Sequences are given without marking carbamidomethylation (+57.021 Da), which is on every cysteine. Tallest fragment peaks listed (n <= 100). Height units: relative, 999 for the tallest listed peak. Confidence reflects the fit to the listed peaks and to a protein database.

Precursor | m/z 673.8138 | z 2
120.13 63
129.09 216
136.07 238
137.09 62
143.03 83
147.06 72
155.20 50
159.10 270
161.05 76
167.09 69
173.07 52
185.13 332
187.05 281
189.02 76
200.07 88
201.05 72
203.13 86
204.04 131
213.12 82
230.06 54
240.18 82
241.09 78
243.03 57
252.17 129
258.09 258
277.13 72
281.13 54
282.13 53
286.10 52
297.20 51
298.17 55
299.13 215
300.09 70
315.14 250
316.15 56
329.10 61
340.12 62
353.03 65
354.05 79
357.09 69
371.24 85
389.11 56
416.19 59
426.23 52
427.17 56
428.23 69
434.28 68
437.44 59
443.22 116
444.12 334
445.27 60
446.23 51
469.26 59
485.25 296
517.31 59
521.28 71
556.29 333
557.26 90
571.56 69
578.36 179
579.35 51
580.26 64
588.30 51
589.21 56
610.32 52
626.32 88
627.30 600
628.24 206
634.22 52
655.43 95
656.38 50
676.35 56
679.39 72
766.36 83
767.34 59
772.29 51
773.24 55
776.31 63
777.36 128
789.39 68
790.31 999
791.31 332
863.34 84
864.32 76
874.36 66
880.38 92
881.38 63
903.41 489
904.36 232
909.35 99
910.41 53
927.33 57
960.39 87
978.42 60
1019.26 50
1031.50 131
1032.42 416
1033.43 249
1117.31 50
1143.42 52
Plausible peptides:
  DAQELYAAGENR(+10) (99%)
Mods: a heavy SILAC label on R12
Molecular formula: C49[13C]6H85N13[15N]4O22
Theoretical neutral mass: 1345.6138 Da
Precursor mass error: -0.5 ppm
Bonds covered: 10 of 11
Organism: Homo sapiens
Observed mass: 1345.613 Da
Peak annotations:
mz,ion
185.13,y1
299.13,y2
428.23,y3
485.25,y4
556.29,y5
627.30,y6
790.31,y7
903.41,y8
1032.42,y9
187.05,b2
315.14,b3
444.12,b4
557.26,b5
167.09,y1-H2O
281.13,y2-H2O
610.32,y6-NH3
772.29,y7-H2O
443.22,y8-H2O++
298.17,b3-NH3
426.23,b4-H2O
427.17,b4-NH3
1031.50,b10-NH3
159.10,a2
416.19,a4
136.07,immonium Y
445.27,b4 isotope
628.24,y6 isotope
904.36,y8 isotope
1033.43,y9 isotope

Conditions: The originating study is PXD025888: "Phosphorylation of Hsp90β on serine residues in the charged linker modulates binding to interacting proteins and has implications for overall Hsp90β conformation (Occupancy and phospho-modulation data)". Organism: Homo sapiens. For these measurements the instrument was Orbitrap Fusion. Low-resolution MS/MS; allow 0.5 m/z on fragment masses.